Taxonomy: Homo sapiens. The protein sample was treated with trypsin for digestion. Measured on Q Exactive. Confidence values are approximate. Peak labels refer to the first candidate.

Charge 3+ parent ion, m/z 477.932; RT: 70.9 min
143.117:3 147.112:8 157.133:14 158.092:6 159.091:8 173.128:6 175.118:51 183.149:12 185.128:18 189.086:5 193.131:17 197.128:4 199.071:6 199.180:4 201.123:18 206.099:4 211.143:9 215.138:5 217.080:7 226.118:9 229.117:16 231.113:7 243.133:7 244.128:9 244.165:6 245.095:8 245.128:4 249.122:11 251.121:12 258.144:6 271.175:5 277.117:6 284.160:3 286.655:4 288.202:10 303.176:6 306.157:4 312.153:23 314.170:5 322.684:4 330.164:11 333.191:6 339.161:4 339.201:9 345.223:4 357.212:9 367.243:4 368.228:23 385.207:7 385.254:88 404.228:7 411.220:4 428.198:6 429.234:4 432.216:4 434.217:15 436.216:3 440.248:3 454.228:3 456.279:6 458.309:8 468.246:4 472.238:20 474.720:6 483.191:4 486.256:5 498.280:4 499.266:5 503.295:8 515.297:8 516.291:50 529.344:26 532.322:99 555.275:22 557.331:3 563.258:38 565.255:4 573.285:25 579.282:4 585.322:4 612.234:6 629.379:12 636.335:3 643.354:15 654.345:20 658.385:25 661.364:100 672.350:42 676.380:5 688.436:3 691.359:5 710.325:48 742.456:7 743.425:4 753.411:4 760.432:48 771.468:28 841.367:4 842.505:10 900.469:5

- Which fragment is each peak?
  - y(1) +R, 175.118
- y(2) +I, 288.202
- y(3) +P, 385.254
- y(3)^2+, 193.131
- y(4) +F, 532.322
- y(5) +E, 661.364
- y(6) +V, 760.432
- b(2) +DK, 244.128
- b(3) +L, 357.212
- b(4) +D, 472.238
- b(5) +T, 573.285
- b(6) +V, 672.350
- b(8) +VE, 900.469
- y(1)-17, 158.092
- y(2)-17, 271.175
- y(3)-18, 367.243
- y(3)-17, 368.228
- y(4)-17, 515.297
- y(5)-18, 643.354
- b(2)-18, 226.118
- b(3)-18, 339.201
- b(4)-18, 454.228
- b(5)-18, 555.275
- b(6)-18, 654.345
- b(7)-18, 753.411
- int. TV-28, 173.128
- int. PI-28, 183.149
- int. DT-28, 189.086
- int. DT-18, 199.071
- int. TV, 201.123
- int. PI, 211.143
- int. DT, 217.080
- int. LD, 229.117
- int. FP, 245.128
- int. EF-28, 249.122
- int. EF, 277.117
- int. LDT-18, 312.153
- int. LDT, 330.164
- int. LDTV, 429.234

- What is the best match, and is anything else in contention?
  DKLDTVVEFPIR - 99%
Looks chimeric with: LALEALVAR [z=2] - b(2) 185.128, y(3) 345.223, y(4) 458.309, y(5) 529.344, y(6) 658.385, y(7) 771.468, y(8) 842.505